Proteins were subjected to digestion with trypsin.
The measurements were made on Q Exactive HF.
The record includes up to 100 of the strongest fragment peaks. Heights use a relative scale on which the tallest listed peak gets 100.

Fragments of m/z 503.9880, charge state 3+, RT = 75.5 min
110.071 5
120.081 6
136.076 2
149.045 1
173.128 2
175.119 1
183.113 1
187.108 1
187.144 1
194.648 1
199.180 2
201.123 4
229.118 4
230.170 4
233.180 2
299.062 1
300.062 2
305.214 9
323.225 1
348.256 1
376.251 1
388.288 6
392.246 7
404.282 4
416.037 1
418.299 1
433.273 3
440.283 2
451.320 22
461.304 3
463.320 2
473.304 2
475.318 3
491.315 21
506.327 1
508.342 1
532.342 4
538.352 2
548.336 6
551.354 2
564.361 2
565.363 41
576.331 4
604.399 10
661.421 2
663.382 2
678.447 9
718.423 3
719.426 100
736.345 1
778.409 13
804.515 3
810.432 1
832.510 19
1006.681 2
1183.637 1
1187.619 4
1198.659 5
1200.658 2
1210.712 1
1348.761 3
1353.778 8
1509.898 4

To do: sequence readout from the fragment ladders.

Neutral precursor mass: 1508.942 Da, from m/z 503.9880 at charge 3+.

y series, reading in from the C-terminus, initial value water plus a proton (19.018):
y1 451.320: +432.302 = K(+304.21)
y2 565.363: +114.043 = N
y3 678.447: +113.084 = L/I
Remainder from the last y ion to MH+: 831.50 = an open gap

For the b series, read from the N-terminus and start from a proton (1.007):
b1 392.246: +391.239 = S with the terminal +304.21
b2 491.315: +99.069 = V
b3 604.399: +113.084 = L/I
b4 719.426: +115.027 = D
b5 832.510: +113.084 = L/I
Subtracting water and the last b ion from MH+: 659.43 = an open gap

The match is (tmtpro)-SVIDIINK(tmtpro) (calculated mass 1508.942 Da). The mass differences alone cannot distinguish L from I.

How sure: 99%
Explained peaks:
201.12 → internal ID-CO
229.12 → internal ID
305.21 → tag ion
392.25 → b(1)
451.32 → y(1)
463.32 → a(2)
473.30 → b(2)-H2O
491.32 → b(2)
548.34 → y(2)-NH3
565.36 → y(2)
604.40 → b(3)
661.42 → y(3)-NH3
678.45 → y(3)
719.43 → b(4)
804.52 → a(5)
832.51 → b(5)